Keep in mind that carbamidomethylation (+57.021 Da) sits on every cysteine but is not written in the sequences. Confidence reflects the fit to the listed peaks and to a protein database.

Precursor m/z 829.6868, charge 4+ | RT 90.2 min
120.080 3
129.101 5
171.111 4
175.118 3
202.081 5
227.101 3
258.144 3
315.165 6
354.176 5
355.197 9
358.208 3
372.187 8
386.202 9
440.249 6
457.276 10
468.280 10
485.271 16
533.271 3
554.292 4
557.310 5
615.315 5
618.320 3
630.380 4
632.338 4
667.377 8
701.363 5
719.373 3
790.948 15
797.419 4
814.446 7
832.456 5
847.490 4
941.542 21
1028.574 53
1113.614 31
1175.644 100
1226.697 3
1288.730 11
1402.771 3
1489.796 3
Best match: LKNSIFEDEDSSSAVLPEKIPGSEIAVEIAK, 0.60
Fragment assignments:
y6+ 630.380
y11+ 1113.614
y11++ 557.310
y12+ 1226.697
y15++ 790.948
y16++ 847.490
b7+ 832.456
y1-H2O+ 129.101
b7-H2O+ 814.446
int. NSI 315.165
int. PEK 355.197
int. LPEK 468.280
F immonium 120.080
Probable co-eluting peptide: VASNIFSIPLTNVER, charge 2, m/z 830.46; its peaks: b2+ 171.111, y1+ 175.118, b3+ 258.144, b4+ 372.187, b5+ 485.271, y5+ 618.320, b6+ 632.338, b7+ 719.373, y8+ 941.542, y9+ 1028.574, y10+ 1175.644, y11+ 1288.730, y12+ 1402.771, y13+ 1489.796

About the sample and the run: Species sampled: Lathyrus oleraceus. Digestion protease: trypsin. The instrument was Orbitrap Eclipse.